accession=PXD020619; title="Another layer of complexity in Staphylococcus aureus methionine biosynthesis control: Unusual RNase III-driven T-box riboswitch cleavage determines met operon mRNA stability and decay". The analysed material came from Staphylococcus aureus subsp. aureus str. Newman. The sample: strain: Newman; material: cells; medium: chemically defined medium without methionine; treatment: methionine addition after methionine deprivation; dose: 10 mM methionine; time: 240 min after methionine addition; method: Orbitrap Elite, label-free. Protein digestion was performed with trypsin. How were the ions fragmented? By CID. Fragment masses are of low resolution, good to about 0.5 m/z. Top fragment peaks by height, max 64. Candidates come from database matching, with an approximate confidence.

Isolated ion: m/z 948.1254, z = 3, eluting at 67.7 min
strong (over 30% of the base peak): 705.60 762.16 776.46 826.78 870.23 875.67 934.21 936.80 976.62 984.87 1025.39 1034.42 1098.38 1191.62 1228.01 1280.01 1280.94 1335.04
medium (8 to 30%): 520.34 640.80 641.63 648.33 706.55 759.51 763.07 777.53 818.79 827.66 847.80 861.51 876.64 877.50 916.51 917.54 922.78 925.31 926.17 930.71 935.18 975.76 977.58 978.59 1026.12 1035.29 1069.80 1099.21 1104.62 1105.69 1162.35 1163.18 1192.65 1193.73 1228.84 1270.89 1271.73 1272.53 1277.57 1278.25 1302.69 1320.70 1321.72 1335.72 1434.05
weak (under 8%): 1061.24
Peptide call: VGKPYC[Carbamidomethyl]PNHNIEIESQTVQQMVDR (prob. 99%)
PTMs: carbamidomethylation on C6; Formula: C120H192N36O40S2; Error: +0.2 ppm; Explained intensity: 71%; Cleavages seen: 15 of 23; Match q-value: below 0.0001; Protein's organism: Staphylococcus aureus
Peak assignments: 520.34: y4 | 648.33: y5 | 776.46: y6 | 875.67: y7 | 976.62: y8 | 1104.62: y9 | 1191.62: y10 | 1320.70: y11 | 1434.05: y12 | 1069.80: y18 2+ | 1280.01: y21 2+ | 916.51: b8 | 762.16: b13 2+ | 826.78: b14 2+ | 870.23: b15 2+ | 934.21: b16 2+ | 984.87: b17 2+ | 1034.42: b18 2+ | 1098.38: b19 2+ | 1162.35: b20 2+ | 1228.01: b21 2+ | 1277.57: b22 2+ | 1335.04: b23 2+ | 759.51: y6-NH3 | 1302.69: y11-H2O | 925.31: b16-H2O 2+ | 975.76: b17-H2O 2+ | 1025.39: b18-H2O 2+ | 705.60: b12 2+ or b6 | 777.53: y6 13C | 876.64: y7 13C | 977.58: y8 13C | 1105.69: y9 13C | 1192.65: y10 13C | 1321.72: y11 13C